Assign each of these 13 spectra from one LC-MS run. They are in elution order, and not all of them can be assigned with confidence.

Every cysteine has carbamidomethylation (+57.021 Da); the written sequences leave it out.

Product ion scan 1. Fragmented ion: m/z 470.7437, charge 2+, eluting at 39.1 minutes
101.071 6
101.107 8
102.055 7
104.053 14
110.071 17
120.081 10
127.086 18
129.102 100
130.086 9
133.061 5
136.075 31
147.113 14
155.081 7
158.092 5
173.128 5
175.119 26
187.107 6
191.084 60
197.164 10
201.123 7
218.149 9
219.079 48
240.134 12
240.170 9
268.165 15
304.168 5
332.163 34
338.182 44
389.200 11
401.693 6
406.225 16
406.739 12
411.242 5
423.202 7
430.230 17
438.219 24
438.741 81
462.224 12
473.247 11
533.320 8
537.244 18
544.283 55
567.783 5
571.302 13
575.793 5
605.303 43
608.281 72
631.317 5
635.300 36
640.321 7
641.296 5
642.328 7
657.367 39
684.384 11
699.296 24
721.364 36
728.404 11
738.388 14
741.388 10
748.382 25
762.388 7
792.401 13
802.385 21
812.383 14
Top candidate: KIMM[Oxidation]M[Oxidation]VR
Assignment confidence: unlikely, 35%
Could also be: KIM[Oxidation]MM[Oxidation]VR (unlikely, 30%); KIM[Oxidation]M[Oxidation]MVR (unlikely, 25%)
Explained peaks, taking the likeliest candidate: a_1 at 101.11, imm. M at 104.05, y_1-17 at 158.09, y_1 at 175.12, p-64^2 at 438.74, p-17^2 at 462.22, y_5-64 at 635.30, y_5 at 699.30, y_6-64 at 748.38, y_6 at 812.38
Probable co-eluting peptide: M[Oxidation]AIANTM[Oxidation]R (2+, m/z 470.22): b_2 at 219.08, b_3 at 332.16, y_3 at 423.20, y_4 at 537.24, y_5 at 608.28, y_6 at 721.36, y_7 at 792.40

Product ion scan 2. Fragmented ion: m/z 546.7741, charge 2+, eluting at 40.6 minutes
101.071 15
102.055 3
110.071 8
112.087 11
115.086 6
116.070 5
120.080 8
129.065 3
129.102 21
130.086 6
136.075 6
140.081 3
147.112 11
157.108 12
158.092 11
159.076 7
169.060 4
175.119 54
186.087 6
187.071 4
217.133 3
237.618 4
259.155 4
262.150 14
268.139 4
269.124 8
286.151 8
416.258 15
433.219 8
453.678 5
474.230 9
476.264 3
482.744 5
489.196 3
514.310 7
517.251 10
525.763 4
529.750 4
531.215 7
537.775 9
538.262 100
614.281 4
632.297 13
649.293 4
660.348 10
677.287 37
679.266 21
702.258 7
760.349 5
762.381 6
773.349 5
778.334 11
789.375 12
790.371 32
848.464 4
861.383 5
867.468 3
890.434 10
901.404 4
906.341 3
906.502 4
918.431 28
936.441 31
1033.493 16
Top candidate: RFEDELQR
Assignment confidence: confident, 99%
Could also be: n/a
Residues whose order the peaks leave open: D4-E5
Explained peaks: imm. Q at 101.07, imm. E at 102.06, imm. R-17 at 112.09, imm. F at 120.08, y_1-18 at 157.11, y_1-17 at 158.09, y_1 at 175.12, y_2-17 at 286.15, y_3 at 416.26, b_3 at 433.22, b_4-17 at 531.22, p-17^2 at 538.26, a_5 at 649.29, b_5 at 677.29, a_6 at 762.38, b_6-17 at 773.35, y_6 at 789.38, b_6 at 790.37, a_7 at 890.43, b_7-17 at 901.40, b_7 at 918.43, y_7 at 936.44
Probable co-eluting peptide: DREYDVTQGTPDSR (3+, m/z 546.91): y_2 at 262.15, y_4 at 474.23, y_6 at 632.30, b_5 at 679.27, b_6 at 778.33

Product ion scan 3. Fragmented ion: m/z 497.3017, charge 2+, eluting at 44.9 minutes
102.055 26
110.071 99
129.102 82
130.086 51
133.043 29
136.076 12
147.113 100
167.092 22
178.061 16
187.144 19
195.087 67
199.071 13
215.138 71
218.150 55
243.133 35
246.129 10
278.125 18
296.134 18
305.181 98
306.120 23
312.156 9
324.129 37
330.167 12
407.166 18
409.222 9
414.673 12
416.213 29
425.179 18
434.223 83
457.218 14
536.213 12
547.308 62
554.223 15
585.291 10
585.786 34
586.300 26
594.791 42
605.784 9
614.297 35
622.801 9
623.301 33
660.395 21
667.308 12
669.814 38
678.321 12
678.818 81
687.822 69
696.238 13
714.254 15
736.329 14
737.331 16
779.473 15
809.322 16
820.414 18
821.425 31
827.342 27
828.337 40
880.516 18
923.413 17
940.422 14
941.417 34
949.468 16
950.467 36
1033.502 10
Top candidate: LTDIYLKK
Assignment confidence: probable, 95%
Could also be: n/a
Residues whose order the peaks leave open: I4-K7
Explained peaks: y_1-18 at 129.10, y_1-17 at 130.09, imm. Y at 136.08, y_1 at 147.11, a_2 at 187.14, b_2 at 215.14, b_3-18 at 312.16, b_3 at 330.17, y_6 at 779.47, y_7 at 880.52
Probable co-eluting peptide: IEGHTECLIESAK (3+, m/z 496.24): y_2 at 218.15, b_2 at 243.13, y_3 at 305.18, y_4 at 434.22, y_5 at 547.31, y_6 at 660.40, b_6 at 667.31, b_7 at 827.34, b_8 at 940.42, y_8 at 949.47

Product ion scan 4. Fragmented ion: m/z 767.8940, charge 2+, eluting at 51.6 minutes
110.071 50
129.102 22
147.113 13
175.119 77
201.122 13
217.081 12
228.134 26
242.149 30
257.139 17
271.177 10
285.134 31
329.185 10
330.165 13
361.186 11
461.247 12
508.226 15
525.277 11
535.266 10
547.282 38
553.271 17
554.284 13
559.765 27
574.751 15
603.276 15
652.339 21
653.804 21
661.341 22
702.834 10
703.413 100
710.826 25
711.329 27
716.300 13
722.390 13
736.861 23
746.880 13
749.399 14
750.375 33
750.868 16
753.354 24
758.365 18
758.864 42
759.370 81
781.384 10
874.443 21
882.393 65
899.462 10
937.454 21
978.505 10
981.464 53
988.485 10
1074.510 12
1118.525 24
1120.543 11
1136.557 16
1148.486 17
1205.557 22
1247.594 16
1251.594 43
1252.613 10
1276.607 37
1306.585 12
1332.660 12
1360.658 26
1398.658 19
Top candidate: IQAERFENCVIR
Assignment confidence: confident, 99%
Could also be: n/a
Residues whose order the peaks leave open: I1-Q2, A3-E4, F6-E7
Explained peaks: y_1 at 175.12, b_2 at 242.15, y_2-17 at 271.18, y_8^2 at 547.28, b_9^2 at 574.75, y_5 at 661.34, y_11-17^2 at 702.83, p-17^2 at 759.37, b_7 at 874.44, y_7 at 937.45, b_8 at 988.49, y_9-17 at 1205.56, b_10 at 1247.59, y_10-17 at 1276.61, b_11 at 1360.66

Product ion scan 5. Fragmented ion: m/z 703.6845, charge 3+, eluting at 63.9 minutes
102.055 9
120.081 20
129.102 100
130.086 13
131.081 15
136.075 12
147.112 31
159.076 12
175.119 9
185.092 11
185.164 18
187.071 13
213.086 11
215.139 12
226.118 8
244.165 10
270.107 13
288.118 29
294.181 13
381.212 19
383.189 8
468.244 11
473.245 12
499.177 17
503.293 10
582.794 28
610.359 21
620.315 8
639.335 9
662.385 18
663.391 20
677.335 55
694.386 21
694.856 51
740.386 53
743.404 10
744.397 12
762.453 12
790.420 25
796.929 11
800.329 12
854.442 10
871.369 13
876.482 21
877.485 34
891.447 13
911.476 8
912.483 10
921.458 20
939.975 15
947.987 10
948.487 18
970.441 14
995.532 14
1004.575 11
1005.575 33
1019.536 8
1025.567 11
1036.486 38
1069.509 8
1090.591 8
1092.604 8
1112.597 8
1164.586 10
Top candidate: ETGNDLPSLYKETSEGGLAK
Assignment confidence: probable, 90%
Could also be: n/a
Residues whose order the peaks leave open: E1-T2, P7-Y10, E12-A19
Explained peaks: a_1 at 102.06, y_1-18 at 129.10, y_1-17 at 130.09, imm. Y at 136.08, y_1 at 147.11, b_2-18 at 213.09, b_3-18 at 270.11, b_3 at 288.12, b_5-18 at 499.18, y_11-18^2 at 582.79, y_12-18^2 at 639.34, y_14^2 at 740.39, y_15^2 at 796.93, y_16^2 at 854.44, y_9 at 891.45, y_18^2 at 939.98, y_10 at 1019.54, y_11-18 at 1164.59
Probable co-eluting peptide: GETLKDVPAISFK (2+, m/z 702.89): b_2 at 187.07, y_2 at 294.18, y_3 at 381.21, y_6 at 662.39, y_8 at 876.48, b_9 at 911.48, y_9 at 1004.58

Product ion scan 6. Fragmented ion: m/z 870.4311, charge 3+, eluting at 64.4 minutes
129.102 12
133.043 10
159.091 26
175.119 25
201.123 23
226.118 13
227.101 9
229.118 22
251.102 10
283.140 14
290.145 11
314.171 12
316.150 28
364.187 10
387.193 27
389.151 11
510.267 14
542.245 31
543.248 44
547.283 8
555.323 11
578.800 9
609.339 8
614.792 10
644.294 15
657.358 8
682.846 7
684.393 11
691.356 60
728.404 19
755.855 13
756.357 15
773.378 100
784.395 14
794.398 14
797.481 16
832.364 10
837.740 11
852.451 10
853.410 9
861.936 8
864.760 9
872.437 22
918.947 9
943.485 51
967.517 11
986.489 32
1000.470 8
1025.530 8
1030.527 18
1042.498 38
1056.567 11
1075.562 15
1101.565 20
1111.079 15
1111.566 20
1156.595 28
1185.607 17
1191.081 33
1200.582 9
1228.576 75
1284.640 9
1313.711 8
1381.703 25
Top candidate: VECATDRPIWPQGLNVPEKEDR
Assignment confidence: confident, 99%
Could also be: n/a
Residues whose order the peaks leave open: V1-E2, A4-D6, P8-I9, P11-Q12, N15-V16, P17-E18, K19-E20
Explained peaks: imm. C(cam) at 133.04, imm. W at 159.09, y_1 at 175.12, a_2 at 201.12, int PQ at 226.12, int PE at 227.10, b_2 at 229.12, int PQG at 283.14, y_2 at 290.15, y_6^2 at 387.19, b_3 at 389.15, int PQGLN at 510.27, y_4 at 547.28, y_10^2 at 578.80, int PQGLNV at 609.34, b_10^2 at 614.79, y_12-17^2 at 682.85, y_12^2 at 691.36, b_13^2 at 755.86, y_6-17 at 756.36, y_6 at 773.38, y_13^2 at 784.40, y_20^3 at 794.40, b_7 at 832.36, p-17^3 at 864.76, b_16^2 at 918.95, y_16^2 at 967.52, y_8 at 986.49, b_9 at 1042.50, y_19^2 at 1111.08, y_10 at 1156.60, y_20^2 at 1191.08, a_10 at 1200.58, b_10 at 1228.58, y_12 at 1381.70
Probable co-eluting peptide: IAEIKEIPTNDLVER (2+, m/z 870.48): b_3 at 314.17, b_6 at 684.39, b_7 at 797.48, y_8 at 943.49, y_9 at 1056.57, y_10 at 1185.61, y_11 at 1313.71

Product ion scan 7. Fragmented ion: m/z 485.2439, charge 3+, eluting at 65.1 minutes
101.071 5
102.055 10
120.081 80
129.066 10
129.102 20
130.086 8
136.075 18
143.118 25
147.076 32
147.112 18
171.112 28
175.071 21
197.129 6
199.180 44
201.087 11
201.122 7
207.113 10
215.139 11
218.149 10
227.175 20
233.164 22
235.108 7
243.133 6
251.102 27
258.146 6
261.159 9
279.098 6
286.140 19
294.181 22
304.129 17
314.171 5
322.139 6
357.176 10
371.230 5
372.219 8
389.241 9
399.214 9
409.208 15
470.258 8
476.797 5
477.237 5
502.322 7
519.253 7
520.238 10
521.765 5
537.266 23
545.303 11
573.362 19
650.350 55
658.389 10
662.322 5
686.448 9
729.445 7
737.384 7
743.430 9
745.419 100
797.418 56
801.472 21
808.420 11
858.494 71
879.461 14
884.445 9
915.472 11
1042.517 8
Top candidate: DYFLGDPEEIKK
Assignment confidence: probable, 90%
Could also be: n/a
Residues whose order the peaks leave open: D1-Y2, F3-L4, G5-D6, P7-K11
Explained peaks: imm. E at 102.06, imm. F at 120.08, y_1-18 at 129.10, y_1-17 at 130.09, imm. Y at 136.08, y_1 at 147.11, a_2 at 251.10, b_2 at 279.10, y_6^2 at 372.22, y_6 at 743.43, y_8 at 915.47
Probable co-eluting peptide: SSFLQDFK (2+, m/z 486.24): b_2 at 175.07, y_2 at 294.18, b_3 at 322.14, y_3 at 409.21, y_4 at 537.27, y_5 at 650.35, y_6 at 797.42, y_7 at 884.45

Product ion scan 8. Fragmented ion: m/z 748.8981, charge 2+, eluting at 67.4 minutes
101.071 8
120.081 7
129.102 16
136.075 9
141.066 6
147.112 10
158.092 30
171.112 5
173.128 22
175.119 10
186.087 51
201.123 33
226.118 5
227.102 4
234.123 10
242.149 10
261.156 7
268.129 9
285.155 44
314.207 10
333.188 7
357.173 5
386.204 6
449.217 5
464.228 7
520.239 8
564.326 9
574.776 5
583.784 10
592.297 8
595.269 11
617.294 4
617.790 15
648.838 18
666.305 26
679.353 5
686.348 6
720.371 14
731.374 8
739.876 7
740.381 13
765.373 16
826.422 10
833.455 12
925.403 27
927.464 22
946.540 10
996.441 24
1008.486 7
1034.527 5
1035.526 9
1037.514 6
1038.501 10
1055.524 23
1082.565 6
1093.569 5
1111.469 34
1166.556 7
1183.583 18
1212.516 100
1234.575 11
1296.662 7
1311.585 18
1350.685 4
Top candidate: SLLQQTFDRFNK
Assignment confidence: confident, 99%
Could also be: n/a
Residues whose order the peaks leave open: S1-L2, R9-F10
Explained peaks: imm. Q at 101.07, imm. F at 120.08, y_1-18 at 129.10, y_1 at 147.11, a_2 at 173.13, b_2 at 201.12, y_2 at 261.16, b_3 at 314.21, y_4 at 564.33, y_9-17^2 at 583.78, y_9^2 at 592.30, y_10^2 at 648.84, y_5 at 679.35, p-17^2 at 740.38, y_6 at 826.42, y_7 at 927.46, y_8-18 at 1037.51, y_8-17 at 1038.50, y_8 at 1055.52, y_9-17 at 1166.56, y_9 at 1183.58, y_10 at 1296.66, b_11 at 1350.69
Probable co-eluting peptide: M[Oxidation]GNTMLLATVCAAK (2+, m/z 748.87): y_4 at 449.22, y_7 at 720.37, y_8 at 833.46, y_9 at 946.54

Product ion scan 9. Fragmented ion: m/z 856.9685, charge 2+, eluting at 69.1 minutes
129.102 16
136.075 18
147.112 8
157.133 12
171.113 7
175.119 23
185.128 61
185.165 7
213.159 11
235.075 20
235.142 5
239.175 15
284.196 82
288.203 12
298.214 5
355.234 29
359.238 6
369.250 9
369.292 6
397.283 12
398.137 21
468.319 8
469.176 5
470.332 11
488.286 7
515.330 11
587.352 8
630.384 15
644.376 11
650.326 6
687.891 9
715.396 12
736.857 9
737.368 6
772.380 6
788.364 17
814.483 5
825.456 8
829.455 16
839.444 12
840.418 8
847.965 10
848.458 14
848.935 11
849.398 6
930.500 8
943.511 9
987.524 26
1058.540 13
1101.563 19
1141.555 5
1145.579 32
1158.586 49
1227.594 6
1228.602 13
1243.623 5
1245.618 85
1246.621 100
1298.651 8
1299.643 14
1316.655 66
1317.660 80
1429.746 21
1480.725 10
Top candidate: IAVLASGNGTNAENIIR
Assignment confidence: confident, 99%
Could also be: n/a
Residues whose order the peaks leave open: I1-A2, N11-A12, N14-I15
Explained peaks: a_2 at 157.13, int AV at 171.11, y_1 at 175.12, b_2 at 185.13, int VL-28 at 185.17, int VL at 213.16, b_3 at 284.20, y_2 at 288.20, int AVLA at 355.23, b_4 at 397.28, b_5 at 468.32, y_4 at 515.33, y_5 at 644.38, y_7 at 829.46, p-18^2 at 847.97, p-17^2 at 848.46, y_8 at 930.50, y_9 at 987.52, y_10 at 1101.56, y_11-17 at 1141.56, y_11 at 1158.59, y_12-17 at 1228.60, y_12 at 1245.62, y_12 isotope at 1246.62, y_13-18 at 1298.65, y_13 at 1316.66, y_13 isotope at 1317.66, y_14 at 1429.75

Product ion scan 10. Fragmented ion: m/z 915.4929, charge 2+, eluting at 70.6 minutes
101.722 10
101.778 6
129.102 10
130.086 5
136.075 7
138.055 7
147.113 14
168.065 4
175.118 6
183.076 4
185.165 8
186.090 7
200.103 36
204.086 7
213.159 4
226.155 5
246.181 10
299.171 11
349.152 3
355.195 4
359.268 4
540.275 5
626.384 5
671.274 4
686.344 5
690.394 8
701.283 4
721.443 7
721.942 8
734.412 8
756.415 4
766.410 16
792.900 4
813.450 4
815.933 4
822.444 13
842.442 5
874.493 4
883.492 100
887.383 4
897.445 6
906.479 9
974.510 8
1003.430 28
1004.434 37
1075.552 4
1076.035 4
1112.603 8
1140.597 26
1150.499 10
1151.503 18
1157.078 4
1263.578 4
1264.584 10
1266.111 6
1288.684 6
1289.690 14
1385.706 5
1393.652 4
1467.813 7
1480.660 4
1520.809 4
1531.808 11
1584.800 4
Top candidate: AQVPGFRPGMVPM[Oxidation]SLVK
Assignment confidence: probable, 90%
Could also be: n/a
Residues whose order the peaks leave open: A1-Q2, P4-R7, P8-V11, P12-S14
Explained peaks: y_1-18 at 129.10, y_1-17 at 130.09, y_1 at 147.11, b_2-17 at 183.08, b_2 at 200.10, y_2 at 246.18, b_3 at 299.17, y_3 at 359.27, y_6-64 at 626.38, y_14-64^2 at 734.41, b_7 at 756.42, y_14^2 at 766.41, b_15^2 at 792.90, b_16^2 at 842.44, p-64^2 at 883.49, p-18^2 at 906.48, a_11 at 1112.60, b_11 at 1140.60, y_14-64 at 1467.81, b_15-64 at 1520.81, y_14 at 1531.81, b_15 at 1584.80
Probable co-eluting peptide: ANYSELFPSEEEAADR (2+, m/z 914.40): y_1 at 175.12, b_3 at 349.15, y_9 at 1003.43, y_10 at 1150.50, y_11 at 1263.58

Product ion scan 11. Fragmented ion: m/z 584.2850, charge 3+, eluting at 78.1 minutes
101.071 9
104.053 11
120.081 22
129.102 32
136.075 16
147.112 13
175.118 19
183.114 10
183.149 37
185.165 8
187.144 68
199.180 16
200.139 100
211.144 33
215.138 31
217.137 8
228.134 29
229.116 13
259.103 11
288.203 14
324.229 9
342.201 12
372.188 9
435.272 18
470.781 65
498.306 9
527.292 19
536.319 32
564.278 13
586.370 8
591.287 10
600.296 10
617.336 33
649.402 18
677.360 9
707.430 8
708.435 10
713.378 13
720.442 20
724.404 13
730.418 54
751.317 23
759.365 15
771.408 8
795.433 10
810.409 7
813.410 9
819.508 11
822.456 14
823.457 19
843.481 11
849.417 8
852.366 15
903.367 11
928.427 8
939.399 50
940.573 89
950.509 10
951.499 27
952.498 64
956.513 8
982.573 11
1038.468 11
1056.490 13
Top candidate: GSNLVEIVSTCNSGWK
Assignment confidence: probable, 90%
Could also be: n/a
Residues whose order the peaks leave open: G1-N3, V5-E6, N12-W15
Explained peaks: y_1-18 at 129.10, y_1 at 147.11, b_3 at 259.10, b_4 at 372.19, y_5 at 591.29, b_6 at 600.30, b_7 at 713.38, y_6 at 751.32, y_7 at 852.37, y_8 at 939.40, y_9 at 1038.47
Probable co-eluting peptide: ILRDPEASDNDKYVALTFLR (4+, m/z 584.81): y_1 at 175.12, y_2 at 288.20, y_3 at 435.27, b_4 at 498.31, y_4 at 536.32, y_5 at 649.40, y_6 at 720.44, b_7 at 795.43, y_7 at 819.51, y_8 at 982.57

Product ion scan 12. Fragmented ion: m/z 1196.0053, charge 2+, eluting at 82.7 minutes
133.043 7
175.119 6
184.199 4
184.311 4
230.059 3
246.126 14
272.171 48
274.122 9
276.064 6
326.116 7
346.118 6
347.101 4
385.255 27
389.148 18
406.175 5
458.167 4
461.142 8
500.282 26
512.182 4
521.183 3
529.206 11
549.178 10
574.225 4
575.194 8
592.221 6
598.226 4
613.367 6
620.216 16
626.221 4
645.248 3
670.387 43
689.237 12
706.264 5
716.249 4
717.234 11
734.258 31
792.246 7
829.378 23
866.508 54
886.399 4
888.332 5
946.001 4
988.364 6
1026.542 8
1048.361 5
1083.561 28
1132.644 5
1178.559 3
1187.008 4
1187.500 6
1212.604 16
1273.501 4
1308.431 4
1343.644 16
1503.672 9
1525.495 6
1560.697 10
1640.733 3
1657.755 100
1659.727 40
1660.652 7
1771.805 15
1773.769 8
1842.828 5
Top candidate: CLDCANPGCMEGCPVGIDIPR
Assignment confidence: confident, 99%
Could also be: n/a
Residues whose order the peaks leave open: C1-L2, P14-V15
Explained peaks: a_1 at 133.04, y_1 at 175.12, a_2 at 246.13, y_2 at 272.17, b_2 at 274.12, int DC at 276.06, int CAN at 346.12, int DCA at 347.10, y_3 at 385.26, b_3 at 389.15, int DCAN at 461.14, y_4 at 500.28, a_4 at 521.18, b_4 at 549.18, int PGCME at 575.19, a_5 at 592.22, y_5 at 613.37, b_5 at 620.22, y_6 at 670.39, a_6 at 706.26, b_6-18 at 716.25, b_6-17 at 717.23, b_6 at 734.26, y_15^2 at 829.38, y_8 at 866.51, y_16^2 at 886.40, b_8 at 888.33, y_9 at 1026.54, b_9 at 1048.36, y_10 at 1083.56, p-18^2 at 1187.01, p-17^2 at 1187.50, y_11 at 1212.60, y_12 at 1343.64, y_13 at 1503.67, b_13 at 1525.50, y_14 at 1560.70, y_15-17 at 1640.73, y_15 at 1657.76, y_16 at 1771.81, y_17 at 1842.83

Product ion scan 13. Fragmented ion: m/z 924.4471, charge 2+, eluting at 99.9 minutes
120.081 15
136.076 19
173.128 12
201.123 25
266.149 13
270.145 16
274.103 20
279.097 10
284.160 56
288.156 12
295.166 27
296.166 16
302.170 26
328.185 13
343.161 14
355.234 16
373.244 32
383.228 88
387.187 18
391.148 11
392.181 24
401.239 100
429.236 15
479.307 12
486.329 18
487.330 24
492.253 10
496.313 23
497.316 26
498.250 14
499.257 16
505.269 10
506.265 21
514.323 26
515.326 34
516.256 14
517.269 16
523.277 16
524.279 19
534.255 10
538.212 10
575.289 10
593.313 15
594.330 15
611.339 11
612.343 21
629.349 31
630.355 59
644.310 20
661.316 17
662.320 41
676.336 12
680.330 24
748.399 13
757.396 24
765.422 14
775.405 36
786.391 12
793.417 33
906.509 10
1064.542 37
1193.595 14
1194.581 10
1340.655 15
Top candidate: TTSAFFEPALDYVVCK
Assignment confidence: possible, 60%
Could also be: something else (possible, 40%)
Explained peaks: imm. F at 120.08, imm. Y at 136.08, b_4-18 at 343.16, y_11-17^2 at 662.32, y_9 at 1064.54, y_10 at 1193.60, y_11 at 1340.66

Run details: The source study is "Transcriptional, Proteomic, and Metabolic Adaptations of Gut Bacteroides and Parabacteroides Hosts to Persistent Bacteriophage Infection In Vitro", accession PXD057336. Digestion: trypsin. Data were collected with HCD fragmentation on Orbitrap Exploris 480.